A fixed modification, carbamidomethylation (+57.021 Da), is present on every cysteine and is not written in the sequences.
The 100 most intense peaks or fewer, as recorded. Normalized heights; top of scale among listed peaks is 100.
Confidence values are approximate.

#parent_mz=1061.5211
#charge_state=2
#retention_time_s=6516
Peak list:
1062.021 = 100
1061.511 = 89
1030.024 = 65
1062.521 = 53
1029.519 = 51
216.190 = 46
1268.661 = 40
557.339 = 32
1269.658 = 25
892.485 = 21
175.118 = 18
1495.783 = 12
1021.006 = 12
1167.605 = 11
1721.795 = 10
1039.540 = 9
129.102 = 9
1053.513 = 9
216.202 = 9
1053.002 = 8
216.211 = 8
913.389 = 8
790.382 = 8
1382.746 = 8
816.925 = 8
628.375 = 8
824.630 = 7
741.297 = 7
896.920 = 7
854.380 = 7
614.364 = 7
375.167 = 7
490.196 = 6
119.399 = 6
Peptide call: M[+15.9949]VQDHNITQFYTAPTAIR
Certainty: 99%
Calculated monoisotopic mass: 2121.0313 Da
Cleavages seen: 10 of 17
Precursor neutral mass: 2121.028 Da
Order taken from the database: M1-Q3, Q9-F10, Y11-T12, P14-I17
Ions assigned:
y1 175.118
b3 375.167
b4 490.196
y5 557.339
y6 628.375
b6 741.297
b7-CH4SO 790.382
y14 2+ 816.925
b7 854.380
y8 892.485
p-CH4SO 2+ 1029.519
p-CH4SO 2+ isotope 1030.024
p-NH3 2+ 1053.002
p-NH3 2+ isotope 1053.513
y10 1167.605
y11 1268.661
y11 isotope 1269.658
y13 1495.783

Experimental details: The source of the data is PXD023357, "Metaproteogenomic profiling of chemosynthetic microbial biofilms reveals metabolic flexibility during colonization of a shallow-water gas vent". Proteins extracted in Laemmli buffer with DTT, sonication, 95 °C, then urea; SDS-PAGE in-gel tryptic digest; label-free nanoLC-MS/MS on C18 with Q Exactive HF, data-dependent top-20 HCD; X!Tandem search against metagenomes. Sample conditions: organism: microbial mat metagenome (Epsilon- and Gammaproteobacteria); material: filamentous microbial biofilm; setting: shallow-water marine gas vent, about 3 m depth; extract: total protein, Laemmli buffer and urea, in-gel trypsin digest; method: label-free nanoLC-MS/MS, C18, Q Exactive HF, data-dependent acquisition. Proteolysis: trypsin.